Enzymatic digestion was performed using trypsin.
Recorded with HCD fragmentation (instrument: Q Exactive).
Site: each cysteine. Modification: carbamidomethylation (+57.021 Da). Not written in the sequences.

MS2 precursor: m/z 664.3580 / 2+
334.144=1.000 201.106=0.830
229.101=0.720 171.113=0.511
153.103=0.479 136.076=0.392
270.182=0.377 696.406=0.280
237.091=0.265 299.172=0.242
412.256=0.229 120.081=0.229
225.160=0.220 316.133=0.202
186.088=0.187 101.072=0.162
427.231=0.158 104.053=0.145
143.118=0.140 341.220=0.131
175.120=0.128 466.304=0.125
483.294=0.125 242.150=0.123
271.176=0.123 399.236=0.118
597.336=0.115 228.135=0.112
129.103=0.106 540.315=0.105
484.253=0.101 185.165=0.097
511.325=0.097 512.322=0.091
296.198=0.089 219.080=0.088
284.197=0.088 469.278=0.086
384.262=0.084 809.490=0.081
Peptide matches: {"VAVLGAAGGIGQPMS": 0.99}
Modifications: none | Explained intensity: 70% | Neutral mass: 1326.701 Da | Specificity: one end was not made by the enzyme
Peak identities: 237.091 [y2+]; 334.144 [y3+]; 171.113 [b2+]; 270.182 [b3+]; 511.325 [b6+]; 696.406 [b9+]; 809.490 [b10+]; 219.080 [y2-H2O+]; 316.133 [y3-H2O+]; 153.103 [b2-H2O+]; 143.118 [a2+]; 186.088 [int GQ]; 201.106 [int PM-CO]; 228.135 [int GGI]; 229.101 [int PM]; 242.150 [int LGA]; 284.197 [int AVL]; 299.172 [int IGQ]; 341.220 [int AVLG]; 101.072 [imm(Q)]; 104.053 [imm(M)]